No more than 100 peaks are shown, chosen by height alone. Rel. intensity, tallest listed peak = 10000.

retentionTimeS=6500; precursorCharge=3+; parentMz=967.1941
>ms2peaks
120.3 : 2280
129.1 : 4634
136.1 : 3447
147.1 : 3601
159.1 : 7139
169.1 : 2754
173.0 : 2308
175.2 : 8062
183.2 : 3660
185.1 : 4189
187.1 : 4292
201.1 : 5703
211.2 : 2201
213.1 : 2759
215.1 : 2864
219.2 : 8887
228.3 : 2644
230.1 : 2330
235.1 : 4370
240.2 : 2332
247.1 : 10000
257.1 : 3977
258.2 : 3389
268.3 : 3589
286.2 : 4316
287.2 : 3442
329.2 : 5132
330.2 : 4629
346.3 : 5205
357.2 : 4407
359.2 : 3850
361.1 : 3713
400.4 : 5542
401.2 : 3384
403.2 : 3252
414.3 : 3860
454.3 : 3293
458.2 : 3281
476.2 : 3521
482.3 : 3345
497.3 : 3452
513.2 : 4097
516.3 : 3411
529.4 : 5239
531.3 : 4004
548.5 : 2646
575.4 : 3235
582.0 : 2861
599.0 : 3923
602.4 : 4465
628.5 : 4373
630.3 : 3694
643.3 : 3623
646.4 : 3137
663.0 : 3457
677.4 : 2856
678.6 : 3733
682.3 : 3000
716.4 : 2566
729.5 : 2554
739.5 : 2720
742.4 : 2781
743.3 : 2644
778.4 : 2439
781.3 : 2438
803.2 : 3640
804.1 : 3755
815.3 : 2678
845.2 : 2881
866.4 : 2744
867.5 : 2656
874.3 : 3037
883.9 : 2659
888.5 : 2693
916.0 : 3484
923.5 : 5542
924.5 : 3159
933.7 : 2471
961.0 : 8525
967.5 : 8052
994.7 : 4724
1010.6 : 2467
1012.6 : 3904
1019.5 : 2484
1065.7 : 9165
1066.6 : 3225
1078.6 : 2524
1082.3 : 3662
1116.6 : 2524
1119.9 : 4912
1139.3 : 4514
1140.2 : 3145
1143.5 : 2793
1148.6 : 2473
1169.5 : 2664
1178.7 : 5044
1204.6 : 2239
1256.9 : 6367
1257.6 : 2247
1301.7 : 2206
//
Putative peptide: VFVTGASGFIGSAVADELIAAGHTVIGLAR
Est. probability: 0.99
Monoisotopic mass: 2898.5603 Da | Precursor error: +0.0 ppm | Bond coverage: 15 of 29 | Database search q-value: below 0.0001 | Protein match: NAD-dependent epimerase/dehydratase (MSMEG_3470, A0QXY6) | Organism: Mycolicibacterium smegmatis | Precursor neutral mass: 2898.560 Da | Stretches of unproven order: V1-F2, T4-A6, G8-I10, G11-V14, A15-L18, G22-H23, I26-G27, L28-A29
Peak labels: 175.2 [y1] | 219.2 [a2] | 247.1 [b2] | 346.3 [b3] | 359.2 [y3] | 529.4 [y5] | 575.4 [b6] | 628.5 [y6] | 729.5 [y7] | 804.1 [y16++] | 866.4 [b9 or y8] | 923.5 [y9] | 924.5 [y9 isotope] | 961.0 [y20++] | 994.7 [y10] | 1065.7 [y11] | 1066.6 [y11 isotope] | 1119.9 [y23++] | 1178.7 [y12]

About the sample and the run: The biological material was derived from Mycolicibacterium smegmatis. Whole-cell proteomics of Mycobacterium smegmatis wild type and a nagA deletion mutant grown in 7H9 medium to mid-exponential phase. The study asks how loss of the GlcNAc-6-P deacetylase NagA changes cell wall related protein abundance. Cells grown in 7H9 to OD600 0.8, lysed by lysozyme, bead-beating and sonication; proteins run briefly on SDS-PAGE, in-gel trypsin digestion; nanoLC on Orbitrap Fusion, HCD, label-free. Recorded for this sample: material: whole cells; medium: Middlebrook 7H9; time: mid-exponential phase (OD600 0.8); genotype: wild type. The proteins had been digested by trypsin. Instrument: Orbitrap Fusion. MS2 resolution: low (0.5 m/z tolerance).